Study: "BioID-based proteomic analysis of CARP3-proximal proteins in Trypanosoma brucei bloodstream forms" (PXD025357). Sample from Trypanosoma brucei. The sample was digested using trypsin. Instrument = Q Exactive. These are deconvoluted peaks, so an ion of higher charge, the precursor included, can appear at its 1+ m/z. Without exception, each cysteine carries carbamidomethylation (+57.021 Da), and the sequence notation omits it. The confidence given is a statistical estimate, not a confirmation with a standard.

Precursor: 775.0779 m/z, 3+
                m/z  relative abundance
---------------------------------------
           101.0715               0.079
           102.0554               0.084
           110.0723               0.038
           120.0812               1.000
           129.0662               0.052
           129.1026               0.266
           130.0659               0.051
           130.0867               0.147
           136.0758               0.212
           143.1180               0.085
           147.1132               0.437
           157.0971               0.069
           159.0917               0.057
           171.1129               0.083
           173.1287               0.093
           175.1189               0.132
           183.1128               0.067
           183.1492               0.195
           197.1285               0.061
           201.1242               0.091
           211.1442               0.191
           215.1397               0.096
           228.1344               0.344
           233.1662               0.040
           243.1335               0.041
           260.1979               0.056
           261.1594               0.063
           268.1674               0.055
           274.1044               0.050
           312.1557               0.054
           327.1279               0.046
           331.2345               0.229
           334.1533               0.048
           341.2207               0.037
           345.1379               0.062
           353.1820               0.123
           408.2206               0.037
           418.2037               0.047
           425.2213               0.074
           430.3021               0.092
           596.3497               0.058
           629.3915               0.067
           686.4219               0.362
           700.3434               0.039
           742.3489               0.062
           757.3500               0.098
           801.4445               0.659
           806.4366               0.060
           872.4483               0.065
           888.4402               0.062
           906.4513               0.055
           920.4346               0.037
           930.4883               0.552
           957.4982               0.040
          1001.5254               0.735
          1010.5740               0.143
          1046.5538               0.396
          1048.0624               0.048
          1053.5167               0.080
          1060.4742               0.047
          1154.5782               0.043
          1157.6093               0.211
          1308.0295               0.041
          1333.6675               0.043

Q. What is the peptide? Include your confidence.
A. ISEGAFSTIFLGVAEDGAQVAIK 0.99

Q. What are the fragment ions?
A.
101.0715	immonium Q
102.0554	immonium E
120.0812	immonium F
129.0662	int. GA
129.1026	y1-H2O
130.0867	y1-NH3
143.1180	int. LG-CO
147.1132	y1
157.0971	int. GV
171.1129	int. LG
173.1287	a2
183.1128	b2-H2O
197.1285	int. TI-H2O
201.1242	b2
215.1397	int. TI
228.1344	int. QV
233.1662	int. IF-CO
260.1979	y2
261.1594	int. IF
274.1044	int. SEG
312.1557	b3-H2O
331.2345	y3
341.2207	int. LGVA
345.1379	int. SEGA
430.3021	y4
629.3915	y6
686.4219	y7
801.4445	y8
888.4402	b9-H2O
906.4513	b9
930.4883	y9
1001.5254	y10
1053.5167	b10
1157.6093	y12

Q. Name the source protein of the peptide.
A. Protein kinase, putative (Tb11.01.5650, Q382D0), residues 928 to 950.

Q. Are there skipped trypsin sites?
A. There are none.

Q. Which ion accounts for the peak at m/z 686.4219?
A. At m/z 686.4219: y7, corresponding to the last 7 residues (GAQVAIK), charge 1+.